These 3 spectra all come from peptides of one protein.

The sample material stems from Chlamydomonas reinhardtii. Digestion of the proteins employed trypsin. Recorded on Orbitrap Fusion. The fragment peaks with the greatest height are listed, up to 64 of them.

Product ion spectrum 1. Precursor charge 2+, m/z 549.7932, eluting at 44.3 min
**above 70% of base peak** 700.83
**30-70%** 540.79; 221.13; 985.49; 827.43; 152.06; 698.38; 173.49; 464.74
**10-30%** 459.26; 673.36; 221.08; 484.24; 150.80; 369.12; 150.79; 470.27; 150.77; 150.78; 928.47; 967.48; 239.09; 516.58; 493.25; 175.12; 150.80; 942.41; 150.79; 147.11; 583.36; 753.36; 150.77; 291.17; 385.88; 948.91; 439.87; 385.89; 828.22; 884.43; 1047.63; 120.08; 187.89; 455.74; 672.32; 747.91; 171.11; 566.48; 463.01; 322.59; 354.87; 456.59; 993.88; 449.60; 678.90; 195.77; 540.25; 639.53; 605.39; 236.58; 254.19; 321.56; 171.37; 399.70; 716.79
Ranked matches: {"LGTEDLSHVK": "near certain"}
Peak assignments: {"y1": 147.11, "b2": 171.11, "y8-H2O++": 455.74, "y8++": 464.74, "y4": 470.27, "y9-H2O++": 484.24, "y9++": 493.25, "precursor-H2O++": 540.79, "y5": 583.36, "y6": 698.38, "y7": 827.43, "y8": 928.47, "y9-H2O": 967.48, "y9": 985.49}

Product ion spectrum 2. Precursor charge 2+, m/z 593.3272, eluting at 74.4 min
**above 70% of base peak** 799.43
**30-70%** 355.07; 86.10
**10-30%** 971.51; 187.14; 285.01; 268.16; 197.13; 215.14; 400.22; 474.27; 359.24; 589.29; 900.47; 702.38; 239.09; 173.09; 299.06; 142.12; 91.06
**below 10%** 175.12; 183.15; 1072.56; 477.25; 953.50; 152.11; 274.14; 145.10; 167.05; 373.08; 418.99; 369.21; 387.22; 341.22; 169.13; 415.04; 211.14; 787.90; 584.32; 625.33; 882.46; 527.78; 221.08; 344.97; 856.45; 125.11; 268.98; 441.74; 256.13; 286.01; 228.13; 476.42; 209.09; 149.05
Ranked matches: {"LTATPIDDAIR": "near certain"}
Peak assignments: {"immonium L/I": 86.10, "int TA-CO": 145.10, "int TA": 173.09, "y1": 175.12, "int PI-CO": 183.15, "a2": 187.14, "b2-H2O": 197.13, "int PI": 211.14, "b2": 215.14, "int TAT-H2O": 256.13, "b3-H2O": 268.16, "int TAT": 274.14, "y3": 359.24, "b4-H2O": 369.21, "b4": 387.22, "y7++": 400.22, "y8-H2O++": 441.74, "y4": 474.27, "y9-H2O++": 477.25, "y10-H2O++": 527.78, "precursor-H2O++": 584.32, "y5": 589.29, "y6": 702.38, "y7": 799.43, "y8-H2O": 882.46, "y8": 900.47, "y9-H2O": 953.50, "y9": 971.51, "y10": 1072.56}

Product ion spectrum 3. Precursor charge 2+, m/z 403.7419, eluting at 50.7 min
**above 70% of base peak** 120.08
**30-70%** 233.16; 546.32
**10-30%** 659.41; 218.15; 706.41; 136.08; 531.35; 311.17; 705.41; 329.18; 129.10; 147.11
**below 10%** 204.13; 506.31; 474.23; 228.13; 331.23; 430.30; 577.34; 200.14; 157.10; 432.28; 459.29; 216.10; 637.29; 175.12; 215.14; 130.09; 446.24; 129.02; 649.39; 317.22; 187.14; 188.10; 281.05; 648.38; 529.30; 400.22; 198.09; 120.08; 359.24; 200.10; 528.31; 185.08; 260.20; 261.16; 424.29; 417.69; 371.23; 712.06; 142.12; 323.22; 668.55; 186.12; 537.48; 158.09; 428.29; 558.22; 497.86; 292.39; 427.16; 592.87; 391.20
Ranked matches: {"FLNTIAK": "near certain"}
Peak assignments: {"immonium F": 120.08, "y1-H2O": 129.10, "y1-NH3": 130.09, "y1": 147.11, "int TI-CO": 187.14, "int NT-CO": 188.10, "int NT-H2O": 198.09, "y2-H2O": 200.14, "int TI": 215.14, "int NT": 216.10, "y2": 218.15, "int LN": 228.13, "a2": 233.16, "b2": 261.16, "int LNT-H2O": 311.17, "int LNT": 329.18, "y3": 331.23, "int NTIA": 400.22, "y4": 432.28, "y5-H2O": 528.31, "y5-NH3": 529.30, "y5": 546.32, "y6": 659.41}

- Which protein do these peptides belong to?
  Importin N-terminal domain-containing protein (CHLRE_16g685901v5, A0A2K3CUQ9).

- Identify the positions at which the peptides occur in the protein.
  LTATPIDDAIR (46-56), LGTEDLSHVK (139-148), FLNTIAK (325-331).

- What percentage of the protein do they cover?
  3%, that is 28 of 943 residues.